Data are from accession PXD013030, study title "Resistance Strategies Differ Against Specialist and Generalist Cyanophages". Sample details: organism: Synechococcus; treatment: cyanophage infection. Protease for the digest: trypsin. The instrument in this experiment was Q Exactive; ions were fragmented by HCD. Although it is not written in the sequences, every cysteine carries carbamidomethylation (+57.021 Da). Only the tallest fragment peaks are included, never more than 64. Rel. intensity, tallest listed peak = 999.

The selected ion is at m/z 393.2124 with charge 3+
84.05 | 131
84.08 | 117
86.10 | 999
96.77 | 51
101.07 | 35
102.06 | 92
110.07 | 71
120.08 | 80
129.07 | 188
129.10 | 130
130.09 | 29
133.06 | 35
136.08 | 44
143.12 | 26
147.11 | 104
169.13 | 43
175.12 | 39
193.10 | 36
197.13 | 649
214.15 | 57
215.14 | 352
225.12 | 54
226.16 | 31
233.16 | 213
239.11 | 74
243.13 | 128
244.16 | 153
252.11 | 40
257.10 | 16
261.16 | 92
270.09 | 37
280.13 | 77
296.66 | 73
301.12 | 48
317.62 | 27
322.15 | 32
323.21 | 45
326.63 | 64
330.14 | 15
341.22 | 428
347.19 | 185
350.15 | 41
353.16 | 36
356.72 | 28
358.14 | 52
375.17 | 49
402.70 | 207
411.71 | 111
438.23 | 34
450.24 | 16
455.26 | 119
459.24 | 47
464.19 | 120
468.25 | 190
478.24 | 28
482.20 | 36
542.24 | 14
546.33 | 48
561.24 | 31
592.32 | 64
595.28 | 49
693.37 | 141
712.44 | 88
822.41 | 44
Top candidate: EILETHNPPK
Posterior probability: 99%
Modified residues: none
Formula: C52H84N14O17
Share of listed intensity explained: 63%
Bond coverage: 8 of 9
Neutral mass: 1176.615 Da
Interpreted peaks: 147.11 y1, 244.16 y2, 341.22 y3, 455.26 y4, 592.32 y5, 296.66 y5++, 693.37 y6, 347.19 y6++, 822.41 y7, 411.71 y7++, 468.25 y8++, 243.13 b2, 129.10 y1-H2O, 130.09 y1-NH3, 226.16 y2-H2O, 323.21 y3-H2O, 438.23 y4-NH3, 402.70 y7-H2O++, 459.24 y8-H2O++, 225.12 b2-H2O, 102.06 a1, 215.14 a2, 239.11 internal-TH, 252.11 internal-HN, 353.16 internal-THN, 482.20 internal-ETHN, 84.05 imm E-H2O, 84.08 imm K-NH3, 86.10 imm L/I, 110.07 imm H